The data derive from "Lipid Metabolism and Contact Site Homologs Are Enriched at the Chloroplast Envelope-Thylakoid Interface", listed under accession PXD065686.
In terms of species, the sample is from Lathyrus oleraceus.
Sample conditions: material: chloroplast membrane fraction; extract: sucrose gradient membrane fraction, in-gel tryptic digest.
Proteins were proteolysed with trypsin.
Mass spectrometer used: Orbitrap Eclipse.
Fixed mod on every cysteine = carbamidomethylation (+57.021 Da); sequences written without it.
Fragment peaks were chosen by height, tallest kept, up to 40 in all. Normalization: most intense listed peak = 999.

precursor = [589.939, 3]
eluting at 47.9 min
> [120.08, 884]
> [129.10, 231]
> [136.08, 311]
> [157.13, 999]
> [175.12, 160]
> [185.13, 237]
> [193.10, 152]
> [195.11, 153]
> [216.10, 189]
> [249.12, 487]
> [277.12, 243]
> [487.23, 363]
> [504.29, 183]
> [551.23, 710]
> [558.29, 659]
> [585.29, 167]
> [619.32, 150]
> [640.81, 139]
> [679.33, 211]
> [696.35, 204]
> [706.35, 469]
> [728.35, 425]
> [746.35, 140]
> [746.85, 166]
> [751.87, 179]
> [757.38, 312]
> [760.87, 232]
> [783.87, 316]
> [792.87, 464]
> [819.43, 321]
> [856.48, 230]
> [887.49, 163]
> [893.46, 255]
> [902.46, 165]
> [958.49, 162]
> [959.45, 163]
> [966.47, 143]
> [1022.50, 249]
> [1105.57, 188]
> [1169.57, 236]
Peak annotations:
* 120.08 = imm. F
* 136.08 = imm. Y
* 175.12 = y1
* 249.12 = a2
* 277.12 = b2
* 504.29 = y4
* 619.32 = y5
* 706.35 = y6
* 746.35 = y12++
* 746.85 = y12++ isotope
* 819.43 = y7
* 902.46 = y8-CH4SO
* 966.47 = y8
Assignment: FESQFYM(+15.99)ISDSNKR - confident
Molecular formula: C77H114N20O26S | Monoisotopic mass: 1766.7934 Da | Measured neutral mass: 1766.795 Da | Order not shown by the fragments: F1-E2, S3-Y6, S11-K13
Probably mixed in: ALEGTQFETLKPCM(+15.99)K, charge 3, m/z 590.29; its peaks: b2 185.13, y4 551.23, y5 679.33, y7 893.46, y8 1022.50, y9 1169.57